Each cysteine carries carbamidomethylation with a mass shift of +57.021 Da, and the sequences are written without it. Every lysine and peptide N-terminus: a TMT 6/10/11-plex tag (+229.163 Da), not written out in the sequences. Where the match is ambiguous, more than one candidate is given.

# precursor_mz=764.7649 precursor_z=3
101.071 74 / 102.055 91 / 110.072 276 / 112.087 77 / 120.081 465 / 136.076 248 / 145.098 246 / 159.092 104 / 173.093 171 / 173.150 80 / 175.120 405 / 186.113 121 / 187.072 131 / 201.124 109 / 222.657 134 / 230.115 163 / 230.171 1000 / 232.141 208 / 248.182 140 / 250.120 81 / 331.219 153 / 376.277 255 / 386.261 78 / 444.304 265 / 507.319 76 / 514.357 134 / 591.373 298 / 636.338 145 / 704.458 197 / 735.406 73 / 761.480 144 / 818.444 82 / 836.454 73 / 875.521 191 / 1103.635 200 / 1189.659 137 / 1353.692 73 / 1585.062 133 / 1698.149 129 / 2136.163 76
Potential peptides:
1) TLFLGNLDITVTESDLRR (0.99)
Mods: only the fixed ones
Molecular formula: C98[13C]4H171N26[15N]O32
Error: +1.8 ppm
Intensity explained: 52%
Cleavages seen: 9 of 17
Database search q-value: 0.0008
Protein: RNA-binding protein 15 (RBM15, Q96T37)
Position in protein: 375-392
Protein's organism: Homo sapiens
Observed mass: 2291.273 Da
Identified fragments:
* 102.055 = imm(E)
* 112.087 = imm(R-NH3)
* 120.081 = imm(F)
* 175.120 = y1
* 222.657 = y3(2+)
* 230.171 = whole tag
* 331.219 = b1
* 444.304 = b2
* 591.373 = b3
* 704.458 = b4
* 761.480 = b5
* 875.521 = b6
* 1103.635 = b8
* 1189.659 = y10

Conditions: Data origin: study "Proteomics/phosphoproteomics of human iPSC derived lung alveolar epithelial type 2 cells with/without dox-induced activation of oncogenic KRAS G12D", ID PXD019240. The sample under study is from Homo sapiens. Experimental condition: strain: iPSC line with NKX2-1 GFP and SFTPC tdTomato reporters; material: iPSC-derived alveolar epithelial type 2 cells; genotype: doxycycline-inducible KRAS G12D in AAVS1; extract: whole proteome; tmt mix: doxycycline vs vehicle. Enzyme used for proteolysis: trypsin. Source instrument: Q Exactive HF-X. Peaks come from MaxQuant's processed lists, in which most multiply charged fragments are given as 1+.